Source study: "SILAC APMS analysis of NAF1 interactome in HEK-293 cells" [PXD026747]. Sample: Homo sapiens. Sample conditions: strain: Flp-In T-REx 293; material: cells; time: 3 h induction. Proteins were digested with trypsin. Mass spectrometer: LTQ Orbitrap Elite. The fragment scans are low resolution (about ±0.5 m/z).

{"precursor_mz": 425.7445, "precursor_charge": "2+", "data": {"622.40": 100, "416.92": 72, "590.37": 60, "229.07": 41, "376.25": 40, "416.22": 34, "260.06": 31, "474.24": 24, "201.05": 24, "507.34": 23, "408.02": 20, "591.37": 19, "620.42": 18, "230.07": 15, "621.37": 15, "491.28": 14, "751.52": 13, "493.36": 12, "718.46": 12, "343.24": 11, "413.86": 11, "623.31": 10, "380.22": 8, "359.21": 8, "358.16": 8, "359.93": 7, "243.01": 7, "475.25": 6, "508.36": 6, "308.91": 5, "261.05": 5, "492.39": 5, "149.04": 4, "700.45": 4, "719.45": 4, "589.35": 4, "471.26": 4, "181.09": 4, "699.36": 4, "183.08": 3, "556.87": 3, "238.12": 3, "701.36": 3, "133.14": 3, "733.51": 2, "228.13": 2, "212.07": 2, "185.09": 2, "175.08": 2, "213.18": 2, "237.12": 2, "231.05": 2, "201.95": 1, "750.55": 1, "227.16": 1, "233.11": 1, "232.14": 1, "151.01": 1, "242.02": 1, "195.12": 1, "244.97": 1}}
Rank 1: VEEIAASK[Label:2H(4)] [confident]
Formula: C36H59[2H]4N9O14; Calculated mass: 849.4746 Da; Explained intensity: 46%; Bond coverage: 6 of 7; Protein: Large ribosomal subunit protein eL20 (RPL18A, Q02543); Species: Homo sapiens; Observed mass: 849.474 Da; Stretches of unproven order: none
Annotated peaks:
ion	m/z
y1-18	133.14
a2	201.05
b2	229.07
y2	238.12
b3	358.16
y7(2+)	376.25
y4	380.22
precursor-18(2+)	416.92
b4	471.26
y5	493.36
y6	622.40
y6 M+1	623.31
b7	700.45
y7-18	733.51
y7	751.52